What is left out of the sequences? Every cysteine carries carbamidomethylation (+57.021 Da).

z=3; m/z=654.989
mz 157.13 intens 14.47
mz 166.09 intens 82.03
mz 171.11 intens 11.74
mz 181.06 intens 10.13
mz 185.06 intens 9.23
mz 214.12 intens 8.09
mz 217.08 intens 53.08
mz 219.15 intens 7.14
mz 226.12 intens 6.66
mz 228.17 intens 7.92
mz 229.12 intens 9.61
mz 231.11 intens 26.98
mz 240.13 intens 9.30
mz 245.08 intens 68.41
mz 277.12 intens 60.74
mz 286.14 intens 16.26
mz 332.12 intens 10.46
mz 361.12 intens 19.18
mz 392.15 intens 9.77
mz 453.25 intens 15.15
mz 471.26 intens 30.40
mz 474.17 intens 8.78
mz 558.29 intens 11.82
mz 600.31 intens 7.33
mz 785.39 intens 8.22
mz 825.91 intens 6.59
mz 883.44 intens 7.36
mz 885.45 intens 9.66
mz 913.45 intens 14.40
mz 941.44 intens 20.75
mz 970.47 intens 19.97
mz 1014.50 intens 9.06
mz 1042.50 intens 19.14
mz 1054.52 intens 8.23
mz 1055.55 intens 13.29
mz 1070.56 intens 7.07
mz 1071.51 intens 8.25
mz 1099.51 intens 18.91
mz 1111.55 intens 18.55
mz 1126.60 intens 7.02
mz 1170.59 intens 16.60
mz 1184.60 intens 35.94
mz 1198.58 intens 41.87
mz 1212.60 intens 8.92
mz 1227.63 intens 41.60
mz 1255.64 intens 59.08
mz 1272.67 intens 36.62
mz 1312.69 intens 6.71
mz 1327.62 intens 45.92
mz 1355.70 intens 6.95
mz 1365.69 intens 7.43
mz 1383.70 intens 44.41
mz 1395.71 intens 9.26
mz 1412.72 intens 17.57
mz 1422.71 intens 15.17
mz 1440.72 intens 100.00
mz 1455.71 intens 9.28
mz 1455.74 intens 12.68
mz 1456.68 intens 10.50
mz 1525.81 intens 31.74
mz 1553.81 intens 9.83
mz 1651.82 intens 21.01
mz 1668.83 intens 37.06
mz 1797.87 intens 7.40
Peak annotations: y1 166.09, b3 214.12, b5 471.26, b6 558.29, b11 1070.56, b13 1184.60, b14 1255.64, b15 1383.70, b16 1440.72, b17 1553.81, b18 1668.83, b19 1797.87, y2-18 277.12, y3-18 392.15, b5-18 453.25, b15-18 1365.69, b16-18 1422.71, b18-18^2+ 825.91, a15 1355.70, a16 1412.72, a17 1525.81, int GI 171.11, int ES 217.08, int VK 228.17, int ID 229.12, int DE 245.08, int GID 286.14
Best hit: GGVKESGIGREGGAQGIDEF
Certainty: firm, 99%
Modified residues: none | Chemical formula: C82H131N25O31 | Intensity explained: 57% | Bond coverage: 11 of 19 | Protein match: Succinate-semialdehyde dehydrogenase, mitochondrial (alh-7, O02266) | Protein positions: 464-483 | Organism: Caenorhabditis elegans | Neutral mass: 1961.945 Da | Order not shown by the fragments: G1-V3, K4-E5, G7-E11

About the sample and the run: Species sampled: Caenorhabditis elegans. Experimental condition: strain: syp-4::ha(ie29); gfp::cosa-1(meIs8); genotype: HA-tagged SYP-4, GFP-tagged COSA-1; material: meiotic nuclei from germline; time: young adult (48 hours after L1); medium: peptone-enriched nematode growth medium with E. coli OP50; treatment: bait: anti-HA antibody (SYP-4::HA); extract: anti-HA immunoprecipitation, in-gel digestion. enzyme=chymotrypsin.